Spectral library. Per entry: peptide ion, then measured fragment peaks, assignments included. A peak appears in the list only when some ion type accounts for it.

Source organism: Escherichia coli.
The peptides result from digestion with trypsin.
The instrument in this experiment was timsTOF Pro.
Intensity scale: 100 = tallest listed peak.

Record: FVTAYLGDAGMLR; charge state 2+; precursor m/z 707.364
247.143|7% (b2)
288.208|2% (y2)
330.178|3% (b3-H2O)
348.190|5% (b3)
391.233|3% (a4)
401.221|6% (b4-H2O)
419.230|10% (b4)
449.238|4% (int TAYL)
476.266|8% (y4)
498.246|3% (y9++)
547.298|7% (y5)
554.292|11% (a5)
564.285|4% (b5-H2O)
582.297|23% (b5)
662.323|9% (y6)
667.379|4% (a6)
677.373|8% (b6-H2O)
695.377|15% (b6)
698.360|10% (prec-H2O++)
698.862|27% (prec-NH3++)
719.352|100% (y7)
752.402|5% (b7)
832.431|66% (y8)
938.457|3% (b9)
995.496|73% (b10)
1066.529|45% (y10)
1167.579|90% (y11)
Posterior probability: 99%